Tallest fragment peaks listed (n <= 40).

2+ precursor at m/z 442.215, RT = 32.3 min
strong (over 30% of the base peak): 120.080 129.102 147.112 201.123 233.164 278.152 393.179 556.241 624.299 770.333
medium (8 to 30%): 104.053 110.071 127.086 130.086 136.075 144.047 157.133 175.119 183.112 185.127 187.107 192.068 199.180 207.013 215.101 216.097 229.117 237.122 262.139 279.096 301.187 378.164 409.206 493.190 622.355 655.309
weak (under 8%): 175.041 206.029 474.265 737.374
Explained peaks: y1 = 147.112 | y2 = 278.152 | y3 = 393.179 | y4 = 556.241 | y5 = 655.309 | y6 = 770.333 | b2 = 229.117 | y1-H2O = 129.102 | y1-NH3 = 130.086 | a2 = 201.123 | int DVY = 378.164 | int DVYD = 493.190 | Imm-M = 104.053 | Imm-Y = 136.075
Best match: IDVYDMK, probability 0.99
Formula: C39H62N8O13S | Cleavages seen: 6 of 6 | Observed mass: 882.415 Da | Stretches of unproven order: none

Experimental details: The proteins underwent trypsin digestion. Which instrument? Q Exactive HF.